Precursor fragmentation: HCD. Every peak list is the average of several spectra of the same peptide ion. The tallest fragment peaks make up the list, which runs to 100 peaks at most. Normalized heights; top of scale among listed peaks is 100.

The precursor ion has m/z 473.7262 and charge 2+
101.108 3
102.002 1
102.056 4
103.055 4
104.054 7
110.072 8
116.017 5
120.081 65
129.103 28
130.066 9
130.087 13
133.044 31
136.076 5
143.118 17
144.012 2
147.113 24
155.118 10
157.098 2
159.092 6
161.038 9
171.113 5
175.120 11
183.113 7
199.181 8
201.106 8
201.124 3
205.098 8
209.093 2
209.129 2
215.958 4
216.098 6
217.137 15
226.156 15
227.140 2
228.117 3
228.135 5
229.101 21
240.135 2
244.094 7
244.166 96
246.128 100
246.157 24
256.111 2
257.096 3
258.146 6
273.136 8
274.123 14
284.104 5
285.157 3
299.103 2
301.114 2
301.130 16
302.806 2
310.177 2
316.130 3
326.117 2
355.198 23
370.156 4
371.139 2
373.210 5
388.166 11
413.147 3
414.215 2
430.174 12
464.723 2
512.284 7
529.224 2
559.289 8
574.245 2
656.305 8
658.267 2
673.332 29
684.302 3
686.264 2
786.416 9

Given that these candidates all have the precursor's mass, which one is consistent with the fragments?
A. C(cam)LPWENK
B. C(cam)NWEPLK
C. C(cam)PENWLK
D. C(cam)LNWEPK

Which one? D, C(cam)LNWEPK. Matching b and y ions: 4 for A, 2 for B, 2 for C and 9 for D.

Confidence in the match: almost certain
Identified fragments: 147.113 y1; 244.166 y2; 373.210 y3; 559.289 y4; 673.332 y5; 786.416 y6; 274.123 b2; 388.166 b3; 574.245 b4; 129.103 y1-H2O; 130.087 y1-NH3; 226.156 y2-H2O; 227.140 y2-NH3; 355.198 y3-H2O; 656.305 y5-NH3; 256.111 b2-H2O; 370.156 b3-H2O; 371.139 b3-NH3; 686.264 b5-NH3; 133.044 a1; 246.128 a2; 464.723 precursor-H2O++; 228.135 internal LN; 273.136 internal NW-CO; 301.130 internal NW; 316.130 internal WE; 414.215 internal LNW; 430.174 internal NWE; 101.108 immonium K; 102.056 immonium E; 159.092 immonium W